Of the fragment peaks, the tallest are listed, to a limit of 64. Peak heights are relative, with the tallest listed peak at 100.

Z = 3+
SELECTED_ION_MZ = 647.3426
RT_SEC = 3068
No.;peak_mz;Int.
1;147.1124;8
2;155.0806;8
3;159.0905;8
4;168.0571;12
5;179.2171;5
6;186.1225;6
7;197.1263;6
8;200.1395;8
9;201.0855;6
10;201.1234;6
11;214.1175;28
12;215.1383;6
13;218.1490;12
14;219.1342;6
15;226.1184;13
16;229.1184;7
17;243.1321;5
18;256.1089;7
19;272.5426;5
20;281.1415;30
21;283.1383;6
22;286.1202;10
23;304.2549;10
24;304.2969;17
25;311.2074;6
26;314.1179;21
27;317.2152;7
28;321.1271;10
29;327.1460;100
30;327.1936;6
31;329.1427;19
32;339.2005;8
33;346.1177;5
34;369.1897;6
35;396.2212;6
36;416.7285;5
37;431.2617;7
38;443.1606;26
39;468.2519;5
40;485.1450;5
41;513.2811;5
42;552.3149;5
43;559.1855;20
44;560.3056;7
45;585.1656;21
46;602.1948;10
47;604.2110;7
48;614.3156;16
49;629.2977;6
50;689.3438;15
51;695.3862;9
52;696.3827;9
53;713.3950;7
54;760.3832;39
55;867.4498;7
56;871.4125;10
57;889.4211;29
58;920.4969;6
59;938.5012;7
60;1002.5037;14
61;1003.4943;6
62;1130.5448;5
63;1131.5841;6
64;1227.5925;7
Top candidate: VNIWSLPGALEAEENVAK
Probability correct: 0.99
Next best: nothing close
Elemental formula: C87H138N22O28; Precursor error: +0.5 ppm; Bonds covered: 12 of 17; Protein: Nuclease and tudor domain-containing protein (TGGT1_238050, S7URW3); Protein positions: 755-772; Taxon: Toxoplasma gondii; Neutral mass: 1939.006 Da
Marked peaks:
y1 +K 147.1124
y2 +A 218.1490
y3 +V 317.2152
y4 +N 431.2617
y5 +E 560.3056
y6 +E 689.3438
y7 +A 760.3832
y8 +E 889.4211
y9 +L 1002.5037
y12^2+ +PGA 614.3156
b2 +VN 214.1175
b4 +IW 513.2811
b6 +SL 713.3950
b9 +PGA 938.5012
y2-H2O 200.1395
y2-NH3 201.1234
y8-H2O 871.4125
b6-H2O 695.3862
b9-H2O 920.4969
a2 186.1225
internal PGA 226.1184
internal LPGA 339.2005
imm(W) 159.0905

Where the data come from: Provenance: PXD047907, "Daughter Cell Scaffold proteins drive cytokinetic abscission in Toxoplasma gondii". Species: Toxoplasma gondii GT1. Sample details: material: tachyzoites. Protease for the digest: trypsin. Recorded on Q Exactive.